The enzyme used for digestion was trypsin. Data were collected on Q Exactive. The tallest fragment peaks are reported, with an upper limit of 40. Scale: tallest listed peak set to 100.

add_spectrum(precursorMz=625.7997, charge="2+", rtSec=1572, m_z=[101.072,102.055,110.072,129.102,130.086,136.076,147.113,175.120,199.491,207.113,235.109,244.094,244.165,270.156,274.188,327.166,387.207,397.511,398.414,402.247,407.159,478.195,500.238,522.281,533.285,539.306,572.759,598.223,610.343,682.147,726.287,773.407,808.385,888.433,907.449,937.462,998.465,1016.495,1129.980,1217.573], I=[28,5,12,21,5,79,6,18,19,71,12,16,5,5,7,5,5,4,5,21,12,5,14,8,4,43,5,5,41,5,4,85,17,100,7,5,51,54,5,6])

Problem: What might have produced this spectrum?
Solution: AYQDYAHQVR, confident, 99%

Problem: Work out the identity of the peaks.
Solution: y7 = 888.433, y6 = 773.407, imm(Y) = 136.076, a2 = 207.113, y8 = 1016.495, y4 = 539.306, y5 = 610.343, imm(Q) = 101.072, y3 = 402.247, y1 = 175.120, int(QD) = 244.094, y8-NH3++ = 500.238, imm(H) = 110.072, b2 = 235.109, int(YQD) = 407.159, y4-NH3 = 522.281, y2 = 274.188, y6++ = 387.207, b4 = 478.195

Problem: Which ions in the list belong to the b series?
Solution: b2 and b4.

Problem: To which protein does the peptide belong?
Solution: Serine hydroxymethyltransferase (glyA, A0A0B7GS79, Treponema phagedenis), residues 338 to 347.